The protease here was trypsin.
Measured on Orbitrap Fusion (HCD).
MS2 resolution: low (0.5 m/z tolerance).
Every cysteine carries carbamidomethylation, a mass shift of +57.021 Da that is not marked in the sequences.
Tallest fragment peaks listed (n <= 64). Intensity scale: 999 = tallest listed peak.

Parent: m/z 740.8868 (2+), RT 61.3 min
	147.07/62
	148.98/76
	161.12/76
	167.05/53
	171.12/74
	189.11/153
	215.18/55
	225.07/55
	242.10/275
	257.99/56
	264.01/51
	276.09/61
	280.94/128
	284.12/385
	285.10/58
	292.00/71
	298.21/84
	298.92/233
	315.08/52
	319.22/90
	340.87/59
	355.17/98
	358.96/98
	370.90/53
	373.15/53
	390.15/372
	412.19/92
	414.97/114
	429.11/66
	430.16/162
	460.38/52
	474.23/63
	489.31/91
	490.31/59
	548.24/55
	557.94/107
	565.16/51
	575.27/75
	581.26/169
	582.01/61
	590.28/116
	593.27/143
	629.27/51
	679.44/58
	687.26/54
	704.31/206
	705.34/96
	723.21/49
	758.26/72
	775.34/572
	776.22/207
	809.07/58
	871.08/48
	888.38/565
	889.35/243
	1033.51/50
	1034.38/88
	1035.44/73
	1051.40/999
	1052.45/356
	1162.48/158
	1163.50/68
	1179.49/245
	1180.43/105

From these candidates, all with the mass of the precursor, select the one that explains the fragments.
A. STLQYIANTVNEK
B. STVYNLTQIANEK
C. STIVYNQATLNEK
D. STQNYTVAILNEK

Choose A, STLQYIANTVNEK.

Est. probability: 99%
Ion assignments: y1 at 147.07, a2 at 161.12, b2-18 at 171.12, b2 at 189.11, y2 at 276.09, b3-18 at 284.12, y3-17 at 373.15, y3 at 390.15, b4-18 at 412.19, b4 at 430.16, y4 at 489.31, a5 at 565.16, b5-18 at 575.27, y10-18(2+) at 581.26, y5 at 590.28, b5 at 593.27, y6-17 at 687.26, y6 at 704.31, y6 13C at 705.34, y7-17 at 758.26, y7 at 775.34, y7 13C at 776.22, y8 at 888.38, y8 13C at 889.35, y9-18 at 1033.51, y9-17 at 1034.38, y9-17 13C at 1035.44, y9 at 1051.40, y9 13C at 1052.45, y10-17 at 1162.48, y10-17 13C at 1163.50, y10 at 1179.49, y10 13C at 1180.43